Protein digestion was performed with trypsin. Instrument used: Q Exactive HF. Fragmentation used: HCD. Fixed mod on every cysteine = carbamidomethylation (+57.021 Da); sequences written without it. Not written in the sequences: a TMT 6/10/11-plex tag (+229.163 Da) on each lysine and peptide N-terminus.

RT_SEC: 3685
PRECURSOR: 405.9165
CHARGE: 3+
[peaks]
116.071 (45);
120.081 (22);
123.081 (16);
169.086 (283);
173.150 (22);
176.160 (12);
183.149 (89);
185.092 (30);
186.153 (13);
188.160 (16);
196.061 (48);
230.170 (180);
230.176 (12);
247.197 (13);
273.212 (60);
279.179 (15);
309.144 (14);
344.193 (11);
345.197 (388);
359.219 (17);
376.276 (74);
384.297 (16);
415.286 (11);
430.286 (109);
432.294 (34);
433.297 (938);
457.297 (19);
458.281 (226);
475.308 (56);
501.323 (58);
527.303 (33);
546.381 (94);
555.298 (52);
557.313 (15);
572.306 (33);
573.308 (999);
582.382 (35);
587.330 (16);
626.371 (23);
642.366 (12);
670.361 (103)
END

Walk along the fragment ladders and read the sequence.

Taking the precursor at m/z 405.9165 with its charge of 3+, we get a neutral mass of 1214.728 Da.

y ladder (C-terminus first), start = water + proton (19.018):
y1 376.276: +357.258 = K(+229.16)
y2 433.297: +57.021 = G
y3 546.381: +113.084 = L/I
End of the y ladder to MH+: 669.35 = an open gap

Starting from a proton (1.007), the b series reads from the N-terminus:
b1 345.197: +344.190 = D with the terminal +229.16
b2 458.281: +113.084 = L/I
b3 573.308: +115.027 = D
b4 670.361: +97.053 = P
Subtract the last b ion from the whole peptide (MH+, less water): 527.36 = an open gap

Peptide matched to the spectrum: DLDPIGK, computed mass 1214.728 Da. The mass differences alone cannot distinguish L from I.

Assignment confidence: secure
Annotated peaks:
- cleaved tag, 230.170
- b1, 345.197
- y1, 376.276
- y2-H2O, 415.286
- a2, 430.286
- y2, 433.297
- b2, 458.281
- y3, 546.381
- b3-H2O, 555.298
- b3, 573.308
- a4, 642.366
- b4, 670.361